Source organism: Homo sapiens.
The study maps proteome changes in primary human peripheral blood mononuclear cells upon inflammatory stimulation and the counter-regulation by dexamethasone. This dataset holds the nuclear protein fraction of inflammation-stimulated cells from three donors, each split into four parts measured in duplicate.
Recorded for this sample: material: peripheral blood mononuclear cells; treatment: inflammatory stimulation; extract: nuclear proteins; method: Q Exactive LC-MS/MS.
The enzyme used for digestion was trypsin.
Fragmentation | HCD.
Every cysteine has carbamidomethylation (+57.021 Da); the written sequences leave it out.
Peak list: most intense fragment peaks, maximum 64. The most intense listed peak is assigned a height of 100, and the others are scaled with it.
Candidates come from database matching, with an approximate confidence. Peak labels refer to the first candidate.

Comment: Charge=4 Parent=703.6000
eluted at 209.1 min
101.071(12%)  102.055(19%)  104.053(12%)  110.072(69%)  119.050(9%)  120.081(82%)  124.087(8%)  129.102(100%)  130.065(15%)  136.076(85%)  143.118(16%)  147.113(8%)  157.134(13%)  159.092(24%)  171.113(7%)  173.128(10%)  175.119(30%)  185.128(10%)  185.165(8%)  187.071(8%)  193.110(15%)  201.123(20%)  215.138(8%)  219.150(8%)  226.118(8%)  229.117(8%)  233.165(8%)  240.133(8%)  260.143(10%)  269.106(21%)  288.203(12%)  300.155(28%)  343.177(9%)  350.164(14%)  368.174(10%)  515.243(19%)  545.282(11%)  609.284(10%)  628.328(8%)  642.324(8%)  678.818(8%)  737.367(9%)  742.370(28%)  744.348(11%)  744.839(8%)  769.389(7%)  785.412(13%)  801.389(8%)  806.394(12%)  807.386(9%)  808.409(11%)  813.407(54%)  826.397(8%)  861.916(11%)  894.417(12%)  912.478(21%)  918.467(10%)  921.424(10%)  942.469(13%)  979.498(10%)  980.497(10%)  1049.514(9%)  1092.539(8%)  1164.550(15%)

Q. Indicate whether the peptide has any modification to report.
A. Yes - oxidation on M22.

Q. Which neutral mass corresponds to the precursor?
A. 2810.371 Da, found by subtracting 1.00728 from the m/z and multiplying the difference by 4.

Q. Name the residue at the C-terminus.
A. Arginine, R.

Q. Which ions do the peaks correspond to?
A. 175.12 is y1 +R; 609.28 is y4 +WM(ox)T; 678.82 is y10++; 744.35 is y11++ +M; 1092.54 is y19++; 269.11 is b2 +HM; 368.17 is b3 +V; 515.24 is b4 +F; 628.33 is b5 +L; 343.18 is b6++ +G; 742.37 is b7 +G; 813.41 is b8 +A; 912.48 is b9 +V; 545.28 is y4-CH4SO; 806.39 is y6-CH4SO; 921.42 is y7-CH4SO; 1049.51 is y8-CH4SO; 350.16 is b3-H2O; 785.41 is a8; 300.16 is internal-LAD; 104.05 is Imm-M; 110.07 is Imm-H; 120.08 is Imm-F; 159.09 is Imm-W

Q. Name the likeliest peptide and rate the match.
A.
  HMVFLGGAVLADIMKDKDNFWM(ox)TR - 0.95

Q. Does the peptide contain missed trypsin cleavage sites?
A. The chain stayed uncut after K15 and K17, which makes 2.

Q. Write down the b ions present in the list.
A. b2, b3, b4, b5, b6, b7, b8 and b9.

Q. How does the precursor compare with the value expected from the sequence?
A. Theoretical m/z 703.5999; mass error +0.1 ppm.